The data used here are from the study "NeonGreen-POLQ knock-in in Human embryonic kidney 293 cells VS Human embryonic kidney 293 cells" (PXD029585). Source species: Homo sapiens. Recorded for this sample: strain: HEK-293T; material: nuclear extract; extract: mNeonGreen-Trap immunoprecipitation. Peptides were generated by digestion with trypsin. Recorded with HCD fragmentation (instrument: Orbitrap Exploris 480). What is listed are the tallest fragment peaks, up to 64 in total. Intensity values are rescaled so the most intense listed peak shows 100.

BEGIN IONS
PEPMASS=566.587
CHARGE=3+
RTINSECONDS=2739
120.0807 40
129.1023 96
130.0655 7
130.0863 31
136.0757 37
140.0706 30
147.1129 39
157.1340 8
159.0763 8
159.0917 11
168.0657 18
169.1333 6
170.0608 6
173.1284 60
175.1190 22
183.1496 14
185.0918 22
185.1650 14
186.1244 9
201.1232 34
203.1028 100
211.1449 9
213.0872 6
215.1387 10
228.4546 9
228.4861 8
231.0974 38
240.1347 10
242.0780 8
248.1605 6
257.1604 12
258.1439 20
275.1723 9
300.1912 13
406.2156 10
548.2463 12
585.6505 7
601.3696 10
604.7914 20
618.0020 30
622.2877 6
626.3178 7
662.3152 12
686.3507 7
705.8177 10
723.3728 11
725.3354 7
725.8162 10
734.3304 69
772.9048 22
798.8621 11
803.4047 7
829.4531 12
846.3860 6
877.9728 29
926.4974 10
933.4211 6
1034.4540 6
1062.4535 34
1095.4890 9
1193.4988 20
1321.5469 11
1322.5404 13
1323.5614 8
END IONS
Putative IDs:
  TEGSDLCDRVSEMQK [near certain]
Monoisotopic mass: 1696.7396 Da | Explained intensity: 44% | Organism: Homo sapiens | Residues the ladder does not order: C7-V10, S11-E12
What each peak is:
- y1-H2O, 129.1023
- y1-NH3, 130.0863
- y1, 147.1129
- a2, 203.1028
- b2-H2O, 213.0872
- b2, 231.0974
- y2-H2O, 257.1604
- y2-NH3, 258.1439
- y2, 275.1723
- y3, 406.2156
- y9++, 548.2463
- y10++, 604.7914
- y5, 622.2877
- y11++, 662.3152
- y12++, 705.8177
- y13-H2O++, 725.3354
- y13-NH3++, 725.8162
- y13++, 734.3304
- y14++, 798.8621
- y9, 1095.4890